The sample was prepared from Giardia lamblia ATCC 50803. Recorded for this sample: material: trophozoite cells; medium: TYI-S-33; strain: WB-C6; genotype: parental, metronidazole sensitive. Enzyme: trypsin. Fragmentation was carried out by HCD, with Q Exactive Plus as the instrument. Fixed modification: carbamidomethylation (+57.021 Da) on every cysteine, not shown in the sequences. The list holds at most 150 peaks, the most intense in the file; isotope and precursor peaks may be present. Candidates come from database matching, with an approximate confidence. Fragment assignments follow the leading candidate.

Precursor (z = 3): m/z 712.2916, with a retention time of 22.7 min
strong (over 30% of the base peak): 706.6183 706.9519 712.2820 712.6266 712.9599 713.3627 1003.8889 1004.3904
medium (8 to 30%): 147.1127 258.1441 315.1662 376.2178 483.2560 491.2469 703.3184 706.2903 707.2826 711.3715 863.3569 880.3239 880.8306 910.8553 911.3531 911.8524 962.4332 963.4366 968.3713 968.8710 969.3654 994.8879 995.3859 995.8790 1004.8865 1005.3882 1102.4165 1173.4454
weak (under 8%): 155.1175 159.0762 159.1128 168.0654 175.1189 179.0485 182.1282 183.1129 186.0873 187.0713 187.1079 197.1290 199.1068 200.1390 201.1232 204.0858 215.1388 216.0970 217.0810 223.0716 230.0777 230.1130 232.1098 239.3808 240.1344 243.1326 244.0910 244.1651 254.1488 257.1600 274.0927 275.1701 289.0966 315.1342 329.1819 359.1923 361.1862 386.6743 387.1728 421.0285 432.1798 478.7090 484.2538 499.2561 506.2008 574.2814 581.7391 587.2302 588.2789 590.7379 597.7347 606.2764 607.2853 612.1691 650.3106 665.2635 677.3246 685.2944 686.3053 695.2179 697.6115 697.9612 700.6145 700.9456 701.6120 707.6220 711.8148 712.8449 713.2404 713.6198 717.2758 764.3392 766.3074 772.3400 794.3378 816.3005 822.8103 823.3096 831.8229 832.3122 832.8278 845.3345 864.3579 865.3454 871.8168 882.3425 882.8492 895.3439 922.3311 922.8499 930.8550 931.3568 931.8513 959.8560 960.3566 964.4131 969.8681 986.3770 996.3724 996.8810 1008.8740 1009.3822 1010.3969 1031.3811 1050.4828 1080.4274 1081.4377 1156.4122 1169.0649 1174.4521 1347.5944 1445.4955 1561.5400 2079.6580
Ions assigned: 147.1127 -> y1, 275.1701 -> y2, 376.2178 -> y3, 491.2469 -> y4, 606.2764 -> y5, 766.3074 -> y6, 1031.3811 -> y8, 1102.4165 -> y9, 1173.4454 -> y10, 587.2302 -> y10^2, 831.8229 -> y14^2, 882.3425 -> y15^2, 910.8553 -> y16^2, 968.3713 -> y17^2, 1003.8889 -> y18^2, 200.1390 -> b2, 315.1662 -> b3, 574.2814 -> b6, 703.3184 -> b7, 863.3569 -> b8, 432.1798 -> b8^2, 962.4332 -> b9, 685.2944 -> b13^2, 822.8103 -> b15^2, 880.3239 -> b16^2, 930.8550 -> b17^2, 994.8879 -> b18^2, 257.1600 -> y2-18, 258.1441 -> y2-17, 359.1923 -> y3-17, 1156.4122 -> y10-17, 959.8560 -> y17-17^2, 182.1282 -> b2-18, 183.1129 -> b2-17, 845.3345 -> b8-18, 871.8168 -> b16-17^2, 922.3311 -> b17-17^2, 986.3770 -> b18-17^2, 706.2903 -> precursor-18^3, 706.6183 -> precursor-17^3, 159.0762 -> GT internal, 186.0873 -> AN internal, 187.0713 -> AD internal, 217.0810 -> DT internal, 230.1130 -> TQ internal, 244.0910 -> ADG internal, 607.2853 -> y5 M+1, 706.9519 -> precursor-17^3 M+1, 707.2826 -> precursor-17^3 M+2, 707.6220 -> precursor-17^3 M+3, 823.3096 -> b15^2 M+1, 864.3579 -> b8 M+1, 880.8306 -> b16^2 M+1, 882.8492 -> y15^2 M+1, 911.3531 -> y16^2 M+1, 911.8524 -> y16^2 M+2, 931.3568 -> b17^2 M+1, 931.8513 -> b17^2 M+2, 960.3566 -> y17-17^2 M+1, 963.4366 -> b9 M+1, 968.8710 -> y17^2 M+1, 969.3654 -> y17^2 M+2, 969.8681 -> y17^2 M+3, 995.3859 -> b18^2 M+1, 995.8790 -> b18^2 M+2, 996.3724 -> b18^2 M+3, 1004.3904 -> y18^2 M+1, 1004.8865 -> y18^2 M+2, 1005.3882 -> y18^2 M+3, 1174.4521 -> y10 M+1
Ranking:
* KADGTTECVAANECDDTQK, carrying a sodium ion in place of a proton (+21.982 Da) at an undetermined site 90%
From protein: VSP with INR (GL50803_0014586, A0A644F893)
Residues: 251-269